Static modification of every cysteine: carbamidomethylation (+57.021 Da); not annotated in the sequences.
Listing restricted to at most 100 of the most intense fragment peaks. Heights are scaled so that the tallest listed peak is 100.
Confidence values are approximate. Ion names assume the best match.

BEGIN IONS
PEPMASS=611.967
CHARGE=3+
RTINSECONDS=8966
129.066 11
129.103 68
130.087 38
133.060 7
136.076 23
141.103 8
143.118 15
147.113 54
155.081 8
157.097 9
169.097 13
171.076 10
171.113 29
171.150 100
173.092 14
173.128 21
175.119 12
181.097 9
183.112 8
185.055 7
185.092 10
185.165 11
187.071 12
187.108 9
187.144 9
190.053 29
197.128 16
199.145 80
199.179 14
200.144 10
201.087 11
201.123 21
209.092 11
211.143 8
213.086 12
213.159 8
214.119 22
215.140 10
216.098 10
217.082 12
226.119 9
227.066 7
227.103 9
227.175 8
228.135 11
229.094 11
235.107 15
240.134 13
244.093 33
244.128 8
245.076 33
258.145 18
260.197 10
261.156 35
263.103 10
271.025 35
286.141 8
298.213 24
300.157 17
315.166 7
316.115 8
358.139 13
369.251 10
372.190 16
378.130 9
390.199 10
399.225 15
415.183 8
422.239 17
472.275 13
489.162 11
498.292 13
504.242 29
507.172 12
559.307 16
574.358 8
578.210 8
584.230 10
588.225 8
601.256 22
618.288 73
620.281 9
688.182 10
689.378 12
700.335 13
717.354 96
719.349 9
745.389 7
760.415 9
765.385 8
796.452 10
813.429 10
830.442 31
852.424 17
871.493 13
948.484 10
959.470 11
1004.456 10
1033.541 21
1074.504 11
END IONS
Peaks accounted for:
m/z 129.10: y1-H2O
m/z 130.09: y1-NH3
m/z 147.11: y1
m/z 171.15: a2
m/z 199.15: b2
m/z 244.13: y2-NH3
m/z 261.16: y2
m/z 298.21: b3
m/z 300.16: int. VAE
m/z 316.12: int. AEN(+0.98)
m/z 358.14: int. NNE
m/z 369.25: b4
m/z 372.19: y3-H2O
m/z 378.13: int. N(+0.98)FD
m/z 390.20: y3
m/z 399.23: int. VVAE
m/z 415.18: int. VAEN(+0.98)
m/z 498.29: b5
m/z 504.24: y4
m/z 507.17: int. EN(+0.98)FD
m/z 601.26: y5-NH3
m/z 618.29: y5
m/z 717.35: y6
m/z 830.44: y7
m/z 1004.46: b9
m/z 1074.50: y9
Candidate: VVVAEN(+0.98)FDEIVNNENK
Assignment confidence: almost certain, 99%
Modifications: deamidation on N6; Molecular formula: C79H124N20O30; Share of listed intensity explained: 46%; Organism: Homo sapiens; Neutral mass: 1832.879 Da; Residues whose order the peaks leave open: N6-F7, D8-E9

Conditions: organism=Homo sapiens. Sample details: material: cell line; strain: CAOV3. The protease used was trypsin. Precursor fragmentation: HCD.